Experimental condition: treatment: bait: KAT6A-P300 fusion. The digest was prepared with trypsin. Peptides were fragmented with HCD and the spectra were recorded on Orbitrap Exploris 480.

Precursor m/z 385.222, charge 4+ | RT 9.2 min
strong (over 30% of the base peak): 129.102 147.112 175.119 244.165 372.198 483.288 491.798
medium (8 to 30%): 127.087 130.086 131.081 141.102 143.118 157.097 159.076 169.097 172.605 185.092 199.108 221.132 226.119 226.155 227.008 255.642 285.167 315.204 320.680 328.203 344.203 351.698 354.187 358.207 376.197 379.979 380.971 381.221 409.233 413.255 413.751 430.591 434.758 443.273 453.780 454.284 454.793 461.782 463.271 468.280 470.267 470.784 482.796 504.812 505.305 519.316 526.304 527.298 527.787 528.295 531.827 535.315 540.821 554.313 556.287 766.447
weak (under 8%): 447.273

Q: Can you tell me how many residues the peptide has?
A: The peptide is 13 residues long.

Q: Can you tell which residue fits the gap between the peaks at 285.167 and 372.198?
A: Here the gap is 87.031, a match for serine (S) with its residue mass of 87.032.

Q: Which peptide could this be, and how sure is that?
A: RQSPSPSTRPIRR
Probability correct: 0.99

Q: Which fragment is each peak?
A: 175.119 (y1) | 443.273 (y7++) | 491.798 (y8++) | 328.203 (y8+++) | 535.315 (y9++) | 285.167 (b2) | 372.198 (b3) | 556.287 (b5) | 434.758 (y7-NH3++) | 482.796 (y8-H2O++) | 483.288 (y8-NH3++) | 526.304 (y9-H2O++) | 354.187 (b3-H2O) | 344.203 (a3) | 157.097 (int. SP-CO) | 185.092 (int. SP)

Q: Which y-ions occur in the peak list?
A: y1, y7, y8 and y9.

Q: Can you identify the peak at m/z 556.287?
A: The peak at m/z 556.287 comes from b5, that is, the first 5 residues (RQSPS), charge 1+.